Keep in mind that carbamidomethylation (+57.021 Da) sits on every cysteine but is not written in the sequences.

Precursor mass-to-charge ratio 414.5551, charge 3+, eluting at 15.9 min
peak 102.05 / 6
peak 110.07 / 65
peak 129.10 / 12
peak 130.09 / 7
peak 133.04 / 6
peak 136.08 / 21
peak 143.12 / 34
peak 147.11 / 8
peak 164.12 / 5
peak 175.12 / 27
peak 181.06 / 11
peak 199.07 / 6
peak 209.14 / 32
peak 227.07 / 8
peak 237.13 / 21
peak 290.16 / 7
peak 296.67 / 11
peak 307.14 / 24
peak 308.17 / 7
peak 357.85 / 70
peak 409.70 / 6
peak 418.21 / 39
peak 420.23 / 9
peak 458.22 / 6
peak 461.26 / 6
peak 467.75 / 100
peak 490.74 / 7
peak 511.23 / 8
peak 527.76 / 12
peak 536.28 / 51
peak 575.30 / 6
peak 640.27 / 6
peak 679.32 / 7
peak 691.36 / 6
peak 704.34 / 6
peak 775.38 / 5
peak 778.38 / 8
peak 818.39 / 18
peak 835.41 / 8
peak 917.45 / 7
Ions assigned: y1 = 175.12, y4^2 = 296.67, y6 = 835.41, y6^2 = 418.21, y7^2 = 467.75, y8^2 = 536.28, y8^3 = 357.85, b3 = 308.17, y3-17 = 461.26, y4-17 = 575.30, y5-17 = 704.34, y6-17 = 818.39, y6-17^2 = 409.70, y7-17 = 917.45, y8-17^2 = 527.76, b3-18 = 290.16, a2 = 143.12, internal-VH-28 = 209.14, internal-VH = 237.13, imm(E) = 102.05, imm(H) = 110.07
Putative IDs:
* AVHVNENFRR	99%
Calculated mass: 1240.6425 Da
Matched intensity: 76%
Bonds covered: 5 of 9
Taxon: Pisum sativum

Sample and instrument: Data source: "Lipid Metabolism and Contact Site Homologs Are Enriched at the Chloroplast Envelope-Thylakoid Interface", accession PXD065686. Sample origin: Lathyrus oleraceus. Recorded for this sample: material: chloroplast membrane fraction; extract: sucrose gradient membrane fraction, in-gel tryptic digest. The proteins had been digested by trypsin. The measurements were made on Orbitrap Eclipse.